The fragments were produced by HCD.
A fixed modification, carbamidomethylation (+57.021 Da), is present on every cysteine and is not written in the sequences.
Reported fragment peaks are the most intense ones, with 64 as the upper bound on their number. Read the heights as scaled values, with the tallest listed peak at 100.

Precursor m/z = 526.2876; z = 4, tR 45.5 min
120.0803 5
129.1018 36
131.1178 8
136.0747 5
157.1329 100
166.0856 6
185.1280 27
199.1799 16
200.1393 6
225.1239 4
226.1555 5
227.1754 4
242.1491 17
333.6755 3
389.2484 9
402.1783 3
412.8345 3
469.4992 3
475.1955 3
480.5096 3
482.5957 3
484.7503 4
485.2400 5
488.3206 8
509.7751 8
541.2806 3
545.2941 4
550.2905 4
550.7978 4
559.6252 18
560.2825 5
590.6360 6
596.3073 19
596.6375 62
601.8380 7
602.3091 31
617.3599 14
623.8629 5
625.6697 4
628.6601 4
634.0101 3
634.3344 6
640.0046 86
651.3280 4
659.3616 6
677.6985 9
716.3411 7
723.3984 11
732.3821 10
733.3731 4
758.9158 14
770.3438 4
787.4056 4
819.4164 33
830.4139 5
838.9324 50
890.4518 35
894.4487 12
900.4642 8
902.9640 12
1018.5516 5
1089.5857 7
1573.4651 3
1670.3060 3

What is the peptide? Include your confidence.
ALIQCAKDIAKASDEVTRL
How sure: 0.99

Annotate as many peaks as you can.
a2 at 157.1329, y17^3 at 640.0046, y15^2 at 838.9324, y8 at 890.4518, y7 at 819.4164, y16^3 at 602.3091, b2 at 185.1280, y15^3 at 559.6252, int(IQ) at 242.1491, int(LI-CO) at 199.1799, y14^2 at 758.9158, y5 at 617.3599, y16^2 at 902.9640, y16-NH3^2 at 894.4487, y13^2 at 723.3984, y6 at 732.3821, y18^3 at 677.6985, y3 at 389.2484, y4 at 488.3206, y9^2 at 509.7751, b8 at 900.4642, y11^2 at 601.8380, y10 at 1089.5857, int(AK) at 200.1393, y9 at 1018.5516, y15-NH3^2 at 830.4139, y10^2 at 545.2941, int(LI) at 227.1754, int(CAKD) at 475.1955, int(IQC) at 402.1783, y13^3 at 482.5957

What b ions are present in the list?
b2 and b8.

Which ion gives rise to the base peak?
m/z 157.1329 is identified as a2, representing the first 2 residues (AL), charge 1+, minus CO.